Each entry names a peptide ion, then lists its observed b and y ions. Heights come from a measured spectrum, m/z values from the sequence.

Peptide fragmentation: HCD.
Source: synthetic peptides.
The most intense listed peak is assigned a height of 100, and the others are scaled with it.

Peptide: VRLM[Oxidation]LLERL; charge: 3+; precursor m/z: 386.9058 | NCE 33
[132.102, 3.00%] = y1,
[185.134, 3.00%] = b3^2+,
[256.177, 29.00%] = b2,
[258.652, 9.00%] = b4^2+,
[288.203, 15.00%] = y2,
[369.261, 49.00%] = b3,
[417.246, 100.00%] = y3,
[516.296, 54.00%] = b4,
[530.330, 87.01%] = y4,
[629.380, 17.00%] = b5,
[643.414, 28.00%] = y5

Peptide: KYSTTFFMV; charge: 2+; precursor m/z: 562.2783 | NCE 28
[118.086, 31.01%] = y1,
[249.127, 40.99%] = y2,
[292.166, 2.00%] = b2,
[379.198, 2.00%] = b3,
[396.195, 6.00%] = y3,
[438.219, 2.00%] = b7^2+,
[480.245, 2.00%] = b4,
[581.293, 7.00%] = b5,
[728.361, 52.00%] = b6,
[875.430, 100.00%] = b7,
[1006.470, 36.01%] = b8

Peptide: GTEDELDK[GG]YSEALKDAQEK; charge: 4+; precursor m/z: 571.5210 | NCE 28
[147.113, 18.01%] = y1,
[159.076, 56.01%] = b2,
[240.129, 4.00%] = y6^3+,
[276.155, 5.00%] = y2,
[288.119, 4.00%] = b3,
[359.690, 6.00%] = y6^2+,
[403.146, 3.00%] = b4,
[416.232, 4.00%] = y7^2+,
[451.751, 12.00%] = y8^2+,
[475.251, 12.00%] = y4,
[508.595, 27.00%] = y12^3+,
[516.272, 8.00%] = y9^2+,
[532.189, 3.00%] = b5,
[546.937, 29.00%] = y13^3+,
[559.788, 66.02%] = y10^2+,
[584.632, 27.00%] = y14^3+,
[590.278, 18.01%] = y5,
[627.646, 12.00%] = y15^3+,
[641.320, 100.00%] = y11^2+,
[665.988, 56.98%] = y16^3+,
[709.003, 64.99%] = y17^3+,
[718.373, 17.00%] = y6,
[742.685, 3.00%] = y18^3+,
[762.389, 25.00%] = y12^2+,
[819.902, 47.00%] = y13^2+,
[831.457, 5.00%] = y7,
[876.444, 26.00%] = y14^2+,
[902.494, 5.00%] = y8,
[940.965, 8.00%] = y15^2+,
[998.479, 4.00%] = y16^2+

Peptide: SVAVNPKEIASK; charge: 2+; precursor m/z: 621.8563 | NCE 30
[147.113, 2.00%] = y1,
[187.108, 20.00%] = b2,
[234.145, 2.00%] = y2,
[258.145, 60.01%] = b3,
[305.182, 2.00%] = y3,
[357.213, 8.00%] = b4,
[418.266, 2.00%] = y4,
[443.753, 52.98%] = y8^2+,
[493.287, 17.00%] = y9^2+,
[528.806, 3.00%] = y10^2+,
[547.309, 3.00%] = y5,
[772.456, 1.00%] = y7,
[886.499, 100.00%] = y8,
[985.568, 12.00%] = y9,
[1056.605, 17.00%] = y10

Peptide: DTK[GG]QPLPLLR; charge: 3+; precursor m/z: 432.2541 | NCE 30
[175.119, 9.00%] = y1,
[217.082, 3.00%] = b2,
[249.674, 6.00%] = y4^2+,
[288.203, 2.00%] = y2,
[294.143, 4.00%] = b4^2+,
[342.669, 1.00%] = b5^2+,
[401.287, 4.00%] = y3,
[459.220, 3.00%] = b3,
[498.340, 100.00%] = y4,
[587.278, 10.00%] = b4,
[611.424, 1.00%] = y5,
[684.331, 4.00%] = b5,
[708.477, 5.00%] = y6

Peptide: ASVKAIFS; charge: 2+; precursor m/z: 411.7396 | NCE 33
[106.050, 85.99%] = y1,
[159.076, 22.00%] = b2,
[253.118, 33.01%] = y2,
[258.145, 5.00%] = b3,
[386.240, 41.99%] = b4,
[457.277, 100.00%] = b5,
[565.334, 16.00%] = y5,
[570.361, 74.02%] = b6,
[664.403, 9.00%] = y6,
[717.429, 4.00%] = b7,
[751.435, 3.00%] = y7

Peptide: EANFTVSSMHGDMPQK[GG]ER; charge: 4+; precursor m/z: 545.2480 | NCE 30
[175.119, 8.00%] = y1,
[201.087, 8.00%] = b2,
[304.162, 17.00%] = y2,
[315.130, 6.00%] = b3,
[386.209, 31.01%] = y5^2+,
[451.729, 5.00%] = y6^2+,
[462.198, 2.00%] = b4,
[506.226, 9.00%] = y12^3+,
[537.753, 2.00%] = y8^2+,
[539.249, 5.00%] = y13^3+,
[546.299, 40.99%] = y3,
[572.931, 2.00%] = y14^3+,
[606.283, 17.00%] = y9^2+,
[671.803, 6.00%] = y10^2+,
[674.358, 14.00%] = y4,
[715.319, 16.00%] = y11^2+,
[758.835, 100.00%] = y12^2+,
[771.411, 27.00%] = y5,
[808.369, 32.01%] = y13^2+,
[858.893, 23.00%] = y14^2+,
[902.451, 7.00%] = y6,
[937.912, 2.00%] = b16^2+,
[1017.478, 2.00%] = y7,
[1074.500, 14.00%] = y8,
[1211.559, 2.00%] = y9

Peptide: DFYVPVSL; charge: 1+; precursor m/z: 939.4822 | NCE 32
[132.102, 2.00%] = y1,
[219.134, 23.00%] = y2,
[263.103, 81.01%] = b2,
[318.202, 7.00%] = y3,
[415.255, 100.00%] = y4,
[426.166, 66.99%] = b3,
[514.324, 6.00%] = y5,
[525.234, 7.00%] = b4,
[622.287, 3.00%] = b5

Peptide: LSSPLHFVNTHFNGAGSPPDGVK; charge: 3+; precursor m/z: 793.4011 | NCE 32
[147.113, 54.15%] = y1,
[201.123, 12.50%] = b2,
[246.181, 6.25%] = y2,
[258.145, 8.33%] = y5^2+,
[303.203, 50.00%] = y3,
[385.208, 6.25%] = b4,
[418.230, 8.33%] = y4,
[515.282, 16.66%] = y5,
[548.793, 4.17%] = b10^2+,
[612.335, 100.00%] = y6,
[617.322, 16.66%] = b11^2+,
[635.351, 12.50%] = b6,
[641.812, 10.42%] = y13^2+,
[690.857, 12.50%] = b12^2+,
[692.336, 10.42%] = y14^2+,
[699.367, 16.66%] = y7,
[747.878, 12.50%] = b13^2+,
[749.358, 8.33%] = y15^2+,
[756.389, 33.33%] = y8,
[776.389, 12.50%] = b14^2+,
[782.420, 14.59%] = b7,
[798.892, 12.50%] = y16^2+,
[811.907, 6.25%] = b15^2+,
[827.426, 14.59%] = y9,
[840.418, 8.33%] = b16^2+,
[872.426, 22.91%] = y17^2+,
[881.488, 8.33%] = b8,
[883.934, 8.33%] = b17^2+,
[884.447, 52.10%] = y10,
[932.460, 8.33%] = b18^2+,
[940.956, 29.17%] = y18^2+,
[995.531, 8.33%] = b9,
[997.498, 12.50%] = y19^2+,
[998.490, 47.92%] = y11,
[1046.024, 10.42%] = y20^2+,
[1067.011, 4.17%] = b21^2+,
[1089.540, 4.17%] = y21^2+,
[1096.579, 18.75%] = b10,
[1133.056, 4.17%] = y22^2+,
[1145.559, 31.25%] = y12,
[1233.637, 6.25%] = b11,
[1282.617, 6.25%] = y13,
[1497.708, 4.17%] = y15

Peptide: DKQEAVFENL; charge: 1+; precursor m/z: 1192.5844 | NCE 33
[132.102, 1.00%] = y1,
[244.129, 36.01%] = b2,
[246.145, 12.00%] = y2,
[372.188, 43.99%] = b3,
[375.187, 4.00%] = y3,
[501.230, 47.00%] = b4,
[522.256, 8.00%] = y4,
[572.267, 77.98%] = b5,
[621.324, 2.00%] = y5,
[671.336, 100.00%] = b6,
[818.404, 36.01%] = b7,
[947.447, 24.00%] = b8,
[1061.490, 12.00%] = b9,
[1077.557, 3.00%] = y9

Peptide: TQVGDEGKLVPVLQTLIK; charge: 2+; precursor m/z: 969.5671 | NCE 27
[147.113, 18.01%] = y1,
[230.114, 31.01%] = b2,
[260.197, 12.00%] = y2,
[329.182, 13.00%] = b3,
[373.281, 8.00%] = y3,
[386.203, 3.00%] = b4,
[474.329, 10.00%] = y4,
[501.230, 10.00%] = b5,
[602.387, 6.00%] = y5,
[630.273, 7.00%] = b6,
[668.877, 5.00%] = b13^2+,
[715.471, 6.00%] = y6,
[719.456, 12.00%] = y13^2+,
[732.906, 9.00%] = b14^2+,
[783.430, 25.00%] = b15^2+,
[805.480, 22.00%] = y15^2+,
[815.389, 14.00%] = b8,
[839.972, 14.00%] = b16^2+,
[855.014, 58.01%] = y16^2+,
[896.514, 5.00%] = b17^2+,
[911.592, 100.00%] = y8,
[928.473, 29.00%] = b9,
[1010.661, 37.01%] = y9,
[1027.542, 74.02%] = b10,
[1123.745, 38.99%] = y10,
[1223.663, 14.00%] = b12,
[1251.840, 8.00%] = y11,
[1308.861, 22.00%] = y12,
[1336.747, 12.00%] = b13,
[1437.904, 11.00%] = y13,
[1464.806, 6.00%] = b14,
[1552.931, 6.00%] = y14,
[1565.853, 4.00%] = b15,
[1609.952, 14.00%] = y15,
[1678.937, 7.00%] = b16,
[1709.021, 7.00%] = y16,
[1792.021, 4.00%] = b17

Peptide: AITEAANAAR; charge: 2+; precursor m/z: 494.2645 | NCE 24
[175.119, 2.00%] = y1,
[185.128, 31.01%] = b2,
[246.156, 3.00%] = y2,
[286.176, 11.00%] = b3,
[317.193, 3.00%] = y3,
[402.204, 41.99%] = y8^2+,
[415.219, 4.00%] = b4,
[431.236, 12.00%] = y4,
[458.746, 3.00%] = y9^2+,
[486.256, 5.00%] = b5,
[502.273, 31.01%] = y5,
[557.293, 2.00%] = b6,
[573.310, 56.01%] = y6,
[702.353, 30.00%] = y7,
[803.401, 100.00%] = y8